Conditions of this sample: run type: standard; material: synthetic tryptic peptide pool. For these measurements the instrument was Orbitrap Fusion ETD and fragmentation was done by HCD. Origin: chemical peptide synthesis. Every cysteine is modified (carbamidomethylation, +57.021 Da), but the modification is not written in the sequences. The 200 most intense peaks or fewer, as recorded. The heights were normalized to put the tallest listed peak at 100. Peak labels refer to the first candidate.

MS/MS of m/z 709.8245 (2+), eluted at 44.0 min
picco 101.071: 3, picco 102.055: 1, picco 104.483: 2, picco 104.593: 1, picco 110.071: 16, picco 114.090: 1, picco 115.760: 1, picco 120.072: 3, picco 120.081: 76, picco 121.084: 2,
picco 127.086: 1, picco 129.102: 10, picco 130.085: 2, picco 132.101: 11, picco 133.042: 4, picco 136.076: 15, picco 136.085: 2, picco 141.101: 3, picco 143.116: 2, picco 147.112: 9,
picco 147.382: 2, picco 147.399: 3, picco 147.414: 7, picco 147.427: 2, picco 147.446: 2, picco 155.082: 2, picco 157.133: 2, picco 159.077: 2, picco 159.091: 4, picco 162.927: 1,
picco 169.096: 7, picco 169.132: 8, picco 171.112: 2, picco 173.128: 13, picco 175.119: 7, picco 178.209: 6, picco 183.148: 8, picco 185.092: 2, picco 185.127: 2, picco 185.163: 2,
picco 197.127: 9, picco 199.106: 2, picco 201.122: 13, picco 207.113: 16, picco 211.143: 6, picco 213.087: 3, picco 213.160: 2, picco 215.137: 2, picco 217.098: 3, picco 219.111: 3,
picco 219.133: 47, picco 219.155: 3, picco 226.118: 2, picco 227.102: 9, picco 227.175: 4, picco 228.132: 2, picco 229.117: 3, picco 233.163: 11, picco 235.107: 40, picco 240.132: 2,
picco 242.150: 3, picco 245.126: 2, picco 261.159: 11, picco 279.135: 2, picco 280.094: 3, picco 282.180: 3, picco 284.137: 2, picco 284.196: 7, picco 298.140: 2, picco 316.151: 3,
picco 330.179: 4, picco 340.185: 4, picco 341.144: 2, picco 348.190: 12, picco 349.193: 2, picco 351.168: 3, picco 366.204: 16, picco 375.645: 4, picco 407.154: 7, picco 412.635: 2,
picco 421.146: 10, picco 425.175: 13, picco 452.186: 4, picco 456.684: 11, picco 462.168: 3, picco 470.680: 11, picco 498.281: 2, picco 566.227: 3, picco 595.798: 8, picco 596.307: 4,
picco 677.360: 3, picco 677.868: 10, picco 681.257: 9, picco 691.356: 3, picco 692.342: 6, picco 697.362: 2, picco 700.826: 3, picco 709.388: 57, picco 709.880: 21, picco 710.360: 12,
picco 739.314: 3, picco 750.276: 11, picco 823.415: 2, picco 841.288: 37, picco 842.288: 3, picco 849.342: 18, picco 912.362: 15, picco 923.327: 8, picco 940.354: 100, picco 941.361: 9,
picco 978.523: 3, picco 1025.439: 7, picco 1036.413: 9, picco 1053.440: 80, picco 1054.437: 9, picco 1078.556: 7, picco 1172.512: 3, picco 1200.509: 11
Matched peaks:
132.10: y(1) +L
219.13: y(2) +S
366.20: y(3) +F
452.19: b(4)
566.23: b(5) +N
681.26: b(6) +D
841.29: b(7) +C
421.15: b(7) 2+
940.35: b(8) +V
470.68: b(8) 2+
1053.44: b(9) +I
1200.51: b(10) +F
114.09: y(1)-H2O
201.12: y(2)-H2O
348.19: y(3)-H2O
412.64: b(7)-NH3 2+
923.33: b(8)-NH3
462.17: b(8)-NH3 2+
1036.41: b(9)-NH3
912.36: a(8)
1025.44: a(9)
1172.51: a(10)
185.16: internal VI-CO
207.11: internal FS-CO
213.16: internal VI
217.10: internal FS-H2O
233.16: internal IF-CO
235.11: internal FS
261.16: internal IF
102.06: Imm-E
110.07: Imm-H
120.08: Imm-F
133.04: Imm-C(cam)
121.08: Imm-F isotope
349.19: y(3)-H2O isotope
842.29: b(7) isotope
941.36: b(8) isotope
1054.44: b(9) isotope
Peptide: NAEHNDCVIFSL, 0.99
PTMs: only the fixed ones | Formula: C60H91N17O21S | Monoisotopic mass: 1417.6296 Da | Error: +3.4 ppm | Share of listed intensity explained: 59% | Bonds covered: 8 of 11 | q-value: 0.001 | Observed mass: 1417.634 Da